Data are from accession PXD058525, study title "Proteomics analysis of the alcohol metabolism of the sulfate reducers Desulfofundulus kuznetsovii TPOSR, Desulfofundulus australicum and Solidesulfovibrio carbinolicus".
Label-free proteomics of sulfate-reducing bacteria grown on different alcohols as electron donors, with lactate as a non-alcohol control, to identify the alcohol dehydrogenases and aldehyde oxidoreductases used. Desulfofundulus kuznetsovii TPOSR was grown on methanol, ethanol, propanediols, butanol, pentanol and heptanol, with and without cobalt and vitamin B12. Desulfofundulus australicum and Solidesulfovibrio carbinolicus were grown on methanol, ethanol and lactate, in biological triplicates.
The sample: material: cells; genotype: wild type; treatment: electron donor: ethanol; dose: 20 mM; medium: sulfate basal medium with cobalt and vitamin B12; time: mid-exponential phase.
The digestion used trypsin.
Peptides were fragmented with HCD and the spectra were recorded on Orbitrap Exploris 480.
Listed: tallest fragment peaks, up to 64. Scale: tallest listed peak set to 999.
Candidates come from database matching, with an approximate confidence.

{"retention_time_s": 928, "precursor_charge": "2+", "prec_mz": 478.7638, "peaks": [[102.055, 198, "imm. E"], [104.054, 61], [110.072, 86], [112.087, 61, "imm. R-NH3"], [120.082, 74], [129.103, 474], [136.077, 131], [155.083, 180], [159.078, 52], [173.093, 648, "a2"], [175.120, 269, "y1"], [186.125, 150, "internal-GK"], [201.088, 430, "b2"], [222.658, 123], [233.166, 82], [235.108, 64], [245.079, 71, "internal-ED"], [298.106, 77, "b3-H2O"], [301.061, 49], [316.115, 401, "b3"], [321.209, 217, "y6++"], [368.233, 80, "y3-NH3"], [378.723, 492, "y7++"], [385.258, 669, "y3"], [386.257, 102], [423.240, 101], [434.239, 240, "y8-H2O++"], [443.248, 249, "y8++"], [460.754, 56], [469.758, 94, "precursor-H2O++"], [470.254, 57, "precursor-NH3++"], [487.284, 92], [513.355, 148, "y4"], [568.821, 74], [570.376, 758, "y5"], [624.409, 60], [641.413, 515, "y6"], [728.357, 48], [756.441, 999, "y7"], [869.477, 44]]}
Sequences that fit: {"AEDAGKPLR": 0.99}
Theoretical neutral mass: 955.5087 Da; Mass error: +4.5 ppm; Matched intensity: 78%; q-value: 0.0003; Source protein: NADH:ubiquinone oxidoreductase (C3Y92_00840, A0A4V0YQC9); Residues: 539-547; Observed mass: 955.513 Da; Cleavage: one end was not made by the enzyme; Stretches of unproven order: P7-L8